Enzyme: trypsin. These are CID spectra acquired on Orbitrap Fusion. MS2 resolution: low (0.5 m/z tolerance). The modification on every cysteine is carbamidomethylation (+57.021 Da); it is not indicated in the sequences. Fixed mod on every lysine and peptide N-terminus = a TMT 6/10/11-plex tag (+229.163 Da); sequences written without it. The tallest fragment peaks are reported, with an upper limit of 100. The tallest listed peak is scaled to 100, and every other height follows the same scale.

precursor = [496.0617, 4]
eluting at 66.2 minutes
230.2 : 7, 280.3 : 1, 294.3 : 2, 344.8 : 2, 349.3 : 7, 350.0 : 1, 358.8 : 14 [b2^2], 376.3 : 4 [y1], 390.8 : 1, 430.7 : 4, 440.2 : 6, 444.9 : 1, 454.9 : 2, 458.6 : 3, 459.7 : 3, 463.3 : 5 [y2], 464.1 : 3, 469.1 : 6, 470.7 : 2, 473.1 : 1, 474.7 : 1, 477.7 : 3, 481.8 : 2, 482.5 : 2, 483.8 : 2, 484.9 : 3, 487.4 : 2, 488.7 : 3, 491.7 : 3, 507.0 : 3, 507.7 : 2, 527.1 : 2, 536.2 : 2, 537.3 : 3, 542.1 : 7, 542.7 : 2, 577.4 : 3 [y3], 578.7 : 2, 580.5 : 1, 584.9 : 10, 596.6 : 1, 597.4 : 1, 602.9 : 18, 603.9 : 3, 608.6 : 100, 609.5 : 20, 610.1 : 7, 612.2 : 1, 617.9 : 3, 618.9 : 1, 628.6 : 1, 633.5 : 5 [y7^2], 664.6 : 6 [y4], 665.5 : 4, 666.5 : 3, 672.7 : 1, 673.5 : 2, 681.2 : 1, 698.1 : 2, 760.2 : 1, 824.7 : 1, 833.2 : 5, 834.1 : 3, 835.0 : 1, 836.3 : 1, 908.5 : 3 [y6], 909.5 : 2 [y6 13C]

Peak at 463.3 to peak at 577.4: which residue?
Between the peaks lies a gap of 114.1, matching asparagine (N), for which the residue mass is 114.0.

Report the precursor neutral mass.
With 1.00728 as the proton mass, (m/z − 1.00728) × 4 = 1980.218 Da.

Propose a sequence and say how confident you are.
KEKPFSNSK (firm, 99%)

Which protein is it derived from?
Nuclear autoantigen Sp-100 (SP100, P23497), residues 298 to 306.

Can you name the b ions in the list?
b2.

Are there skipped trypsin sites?
The count is 1, after K1.

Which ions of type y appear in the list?
y1, y2, y3, y4, y6 and y7.